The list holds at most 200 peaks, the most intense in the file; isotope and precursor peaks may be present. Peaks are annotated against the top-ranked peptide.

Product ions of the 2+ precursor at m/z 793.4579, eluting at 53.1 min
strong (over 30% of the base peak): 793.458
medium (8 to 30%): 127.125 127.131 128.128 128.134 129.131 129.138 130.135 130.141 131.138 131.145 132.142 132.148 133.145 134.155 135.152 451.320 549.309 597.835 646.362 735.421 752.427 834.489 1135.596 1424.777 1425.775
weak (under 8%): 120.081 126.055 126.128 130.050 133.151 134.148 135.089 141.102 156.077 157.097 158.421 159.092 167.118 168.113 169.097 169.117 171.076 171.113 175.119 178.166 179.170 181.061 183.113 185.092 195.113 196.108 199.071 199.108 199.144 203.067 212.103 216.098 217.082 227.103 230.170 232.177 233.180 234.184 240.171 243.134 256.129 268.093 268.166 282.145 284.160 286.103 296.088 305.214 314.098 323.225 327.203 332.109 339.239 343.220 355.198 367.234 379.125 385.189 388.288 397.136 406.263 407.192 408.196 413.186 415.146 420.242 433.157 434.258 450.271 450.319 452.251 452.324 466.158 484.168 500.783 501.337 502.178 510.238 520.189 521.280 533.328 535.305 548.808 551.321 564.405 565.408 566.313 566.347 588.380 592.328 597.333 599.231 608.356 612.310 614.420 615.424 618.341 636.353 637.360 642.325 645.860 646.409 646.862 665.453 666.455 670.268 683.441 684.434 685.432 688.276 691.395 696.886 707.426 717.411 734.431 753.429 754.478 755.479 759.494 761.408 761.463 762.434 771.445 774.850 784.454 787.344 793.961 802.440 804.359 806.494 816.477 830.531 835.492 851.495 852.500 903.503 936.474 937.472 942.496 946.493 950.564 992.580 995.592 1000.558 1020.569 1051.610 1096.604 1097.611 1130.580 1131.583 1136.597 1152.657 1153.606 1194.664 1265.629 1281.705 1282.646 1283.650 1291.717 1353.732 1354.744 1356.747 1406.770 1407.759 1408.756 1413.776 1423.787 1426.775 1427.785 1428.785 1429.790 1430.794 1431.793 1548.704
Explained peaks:
y1+ +K[TMTpro]: 451.320
y2+ +D: 566.347
y3+ +W: 752.427
y4+ +V: 851.495
y5+ +V: 950.564
y6+ +T: 1051.610
y7+ +T: 1152.657
b1+ +[TMTpro]-E: 434.258
b2+ +T: 535.305
b3+ +T: 636.353
b4+ +V: 735.421
b5+ +V: 834.489
b6+ +W: 1020.569
b7+ +D: 1135.596
b3-H2O+: 618.341
b4-H2O+: 717.411
b5-H2O+: 816.477
a1+: 406.263
a3+: 608.356
a4+: 707.426
a5+: 806.494
a6+: 992.580
p-H2O++: 784.454
p++: 793.458
Imm-W: 159.092
whole tag: 305.214
reporter: 126.128
reporter: 127.125
reporter: 127.131
reporter: 128.128
reporter: 128.134
reporter: 129.131
reporter: 129.138
reporter: 130.135
reporter: 130.141
reporter: 131.138
reporter: 131.145
reporter: 132.142
reporter: 132.148
reporter: 133.145
reporter: 133.151
reporter: 134.148
reporter: 134.155
reporter: 135.152
y1+ 13C: 452.324
b3+ 13C: 637.360
y3+ 13C: 753.429
p++ 13C: 793.961
b5+ 13C: 835.492
y4+ 13C: 852.500
b7+ 13C: 1136.597
Hits:
1. [TMTpro]-ETTVVWDK[TMTpro]	0.99
Monoisotopic mass: 1584.9009 Da
Precursor mass error: +0.2 ppm
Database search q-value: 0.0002
Precursor neutral mass: 1584.901 Da

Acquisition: Sample source (organism): Mus musculus. Sample conditions: extract: streptavidin-enriched biotinylated proteins; fraction: fraction 5. The peptides come from proteins digested with trypsin. Fragmentation was carried out by HCD.